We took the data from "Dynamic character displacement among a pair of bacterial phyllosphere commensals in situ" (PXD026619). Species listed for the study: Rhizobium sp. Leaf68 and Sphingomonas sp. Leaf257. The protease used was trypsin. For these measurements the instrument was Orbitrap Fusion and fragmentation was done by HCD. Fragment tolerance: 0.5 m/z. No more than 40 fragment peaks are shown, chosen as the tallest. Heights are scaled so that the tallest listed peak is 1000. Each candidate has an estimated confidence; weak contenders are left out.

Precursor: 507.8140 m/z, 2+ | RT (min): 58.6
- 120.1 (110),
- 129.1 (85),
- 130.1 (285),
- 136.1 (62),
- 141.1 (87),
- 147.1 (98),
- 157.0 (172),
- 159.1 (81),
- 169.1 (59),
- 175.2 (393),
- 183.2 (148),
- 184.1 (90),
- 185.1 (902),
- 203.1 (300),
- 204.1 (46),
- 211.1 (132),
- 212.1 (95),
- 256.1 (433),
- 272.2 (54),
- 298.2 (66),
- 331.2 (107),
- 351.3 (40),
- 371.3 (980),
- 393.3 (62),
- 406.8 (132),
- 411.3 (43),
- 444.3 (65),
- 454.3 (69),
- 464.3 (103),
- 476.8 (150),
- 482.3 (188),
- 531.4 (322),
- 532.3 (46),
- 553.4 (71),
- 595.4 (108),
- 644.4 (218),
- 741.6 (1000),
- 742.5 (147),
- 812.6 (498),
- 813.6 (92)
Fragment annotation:
147.1 y1
331.2 y3
444.3 y4
531.4 y5
644.4 y6
741.6 y7
812.6 y8
406.8 y8(2+)
203.1 b2
129.1 y1-H2O
130.1 y1-NH3
185.1 b2-H2O
256.1 b3-H2O
553.4 b6-H2O
175.2 a2
371.3 y7(2+) or b4
532.3 y5 M+1
742.5 y7 M+1
813.6 y8 M+1
Peptide candidates:
1. TTAPISIAIK, 0.99
Modifications: none | Calculated monoisotopic mass: 1013.6121 Da | Matched intensity: 76% | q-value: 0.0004 | From protein: Deoxyuridine 5'-triphosphate nucleotidohydrolase (dut, A0ABU5LPA6) | Residues the ladder does not order: A8-I9